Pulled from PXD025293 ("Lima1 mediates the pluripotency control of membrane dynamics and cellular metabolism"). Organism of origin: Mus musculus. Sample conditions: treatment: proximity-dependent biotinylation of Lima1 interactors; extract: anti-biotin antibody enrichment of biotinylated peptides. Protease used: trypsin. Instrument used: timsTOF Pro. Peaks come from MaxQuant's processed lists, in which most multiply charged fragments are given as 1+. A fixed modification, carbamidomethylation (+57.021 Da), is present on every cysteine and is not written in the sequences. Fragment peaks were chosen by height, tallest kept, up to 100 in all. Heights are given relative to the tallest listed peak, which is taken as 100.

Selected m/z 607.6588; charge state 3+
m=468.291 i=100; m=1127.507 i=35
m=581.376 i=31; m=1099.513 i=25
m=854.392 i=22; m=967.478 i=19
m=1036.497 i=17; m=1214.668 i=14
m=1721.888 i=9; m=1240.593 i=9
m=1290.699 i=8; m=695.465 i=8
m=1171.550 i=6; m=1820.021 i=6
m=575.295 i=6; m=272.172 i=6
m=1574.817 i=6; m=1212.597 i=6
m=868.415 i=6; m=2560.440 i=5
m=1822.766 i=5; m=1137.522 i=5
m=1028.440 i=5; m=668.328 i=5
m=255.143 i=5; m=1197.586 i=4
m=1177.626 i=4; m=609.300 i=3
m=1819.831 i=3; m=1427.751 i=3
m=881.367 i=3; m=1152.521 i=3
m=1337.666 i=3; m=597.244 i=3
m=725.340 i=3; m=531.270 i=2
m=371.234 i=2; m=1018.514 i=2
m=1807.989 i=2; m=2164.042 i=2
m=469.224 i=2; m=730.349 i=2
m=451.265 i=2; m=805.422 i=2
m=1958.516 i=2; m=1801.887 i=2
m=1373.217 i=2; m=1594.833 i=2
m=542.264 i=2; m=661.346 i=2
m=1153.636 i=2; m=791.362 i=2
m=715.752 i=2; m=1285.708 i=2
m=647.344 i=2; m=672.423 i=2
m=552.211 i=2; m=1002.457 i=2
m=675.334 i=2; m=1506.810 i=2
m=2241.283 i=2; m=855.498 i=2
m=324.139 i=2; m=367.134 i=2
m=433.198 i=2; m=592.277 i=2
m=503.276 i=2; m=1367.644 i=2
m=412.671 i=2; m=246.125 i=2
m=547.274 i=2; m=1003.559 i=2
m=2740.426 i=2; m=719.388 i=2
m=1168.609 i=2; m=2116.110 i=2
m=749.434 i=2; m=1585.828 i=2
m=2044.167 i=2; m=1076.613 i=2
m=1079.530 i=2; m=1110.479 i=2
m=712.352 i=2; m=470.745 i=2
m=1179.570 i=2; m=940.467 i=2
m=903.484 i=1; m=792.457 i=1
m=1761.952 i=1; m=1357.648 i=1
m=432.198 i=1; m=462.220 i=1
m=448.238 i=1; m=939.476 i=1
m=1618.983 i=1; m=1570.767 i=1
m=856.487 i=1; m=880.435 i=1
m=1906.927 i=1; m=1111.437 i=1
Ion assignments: 272.172 (y2); 468.291 (y4); 581.376 (y5); 1153.636 (y10); 1290.699 (y11); 1427.751 (y12); 1574.817 (y13); 1721.888 (y14); 531.270 (b4); 668.328 (b5); 854.392 (b7); 967.478 (b8); 1127.507 (b9); 1240.593 (b10); 255.143 (y2-17); 451.265 (y4-17); 503.276 (a4); 939.476 (a8); 1099.513 (a9); 1212.597 (a10); 432.198 (internal FFH)
Match: VFFHHGELCIIPVPR
Confidence: 99%
Chemical formula: C86H129N23O19S
Monoisotopic mass: 1819.9556 Da
Precursor mass error: -0.6 ppm
Bond coverage: 11 of 14
From protein: Protein ecdysoneless homolog (Ecd, Q9CS74)
Measured neutral mass: 1819.955 Da
Order taken from the database: G6-E7, P12-V13, P14-R15